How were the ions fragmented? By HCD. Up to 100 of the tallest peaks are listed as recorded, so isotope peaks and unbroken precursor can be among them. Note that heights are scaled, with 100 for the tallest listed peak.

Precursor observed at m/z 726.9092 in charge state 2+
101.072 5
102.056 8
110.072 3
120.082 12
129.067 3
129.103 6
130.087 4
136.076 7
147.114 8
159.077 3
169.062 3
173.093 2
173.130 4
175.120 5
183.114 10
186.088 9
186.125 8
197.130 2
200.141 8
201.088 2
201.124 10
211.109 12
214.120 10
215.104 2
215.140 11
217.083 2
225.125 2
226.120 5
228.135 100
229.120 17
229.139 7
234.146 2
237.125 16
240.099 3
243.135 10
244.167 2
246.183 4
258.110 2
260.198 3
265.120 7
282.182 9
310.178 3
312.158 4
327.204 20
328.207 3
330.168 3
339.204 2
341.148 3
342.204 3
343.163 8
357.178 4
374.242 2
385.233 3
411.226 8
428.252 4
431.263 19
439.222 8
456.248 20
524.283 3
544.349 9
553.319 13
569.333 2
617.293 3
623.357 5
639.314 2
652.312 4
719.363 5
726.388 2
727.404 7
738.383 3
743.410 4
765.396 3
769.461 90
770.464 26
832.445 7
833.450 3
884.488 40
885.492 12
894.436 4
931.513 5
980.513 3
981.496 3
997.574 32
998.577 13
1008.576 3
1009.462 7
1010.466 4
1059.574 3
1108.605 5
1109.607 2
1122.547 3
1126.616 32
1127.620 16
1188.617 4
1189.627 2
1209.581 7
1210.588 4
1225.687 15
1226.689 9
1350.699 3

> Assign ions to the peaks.
101.072 -> immonium Q | 102.056 -> immonium E | 129.103 -> y(1)-H2O | 130.087 -> y(1)-NH3 | 147.114 -> y(1) | 186.088 -> internal GQ | 186.125 -> internal NV-CO | 200.141 -> a(2) | 201.124 -> internal VE-CO | 211.109 -> b(2)-NH3 | 214.120 -> internal NV | 215.140 -> internal EI-CO | 225.125 -> internal EI-H2O | 226.120 -> internal PQ | 228.135 -> b(2) | 229.120 -> internal VE | 229.139 -> b(2) M+1 | 243.135 -> internal EI | 246.183 -> y(2) | 310.178 -> b(3)-NH3 | 327.204 -> b(3) | 328.207 -> b(3) M+1 | 339.204 -> internal PQI | 341.148 -> internal DPQ | 342.204 -> internal VEI | 343.163 -> internal NVE | 374.242 -> y(3) | 385.233 -> y(7)^2 | 428.252 -> a(4) | 431.263 -> y(4) | 439.222 -> b(4)-NH3 | 456.248 -> b(4) | 524.283 -> internal PQIGQ | 544.349 -> y(5) | 569.333 -> b(5) | 623.357 -> internal PQIGQV | 769.461 -> y(7) | 770.464 -> y(7) M+1 | 884.488 -> y(8) | 885.492 -> y(8) M+1 | 997.574 -> y(9) | 998.577 -> y(9) M+1 | 1108.605 -> y(10)-H2O | 1109.607 -> y(10)-H2O M+1 | 1126.616 -> y(10) | 1127.620 -> y(10) M+1 | 1225.687 -> y(11) | 1226.689 -> y(11) M+1

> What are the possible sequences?
LNVEIDPQIGQVK, very high, 99%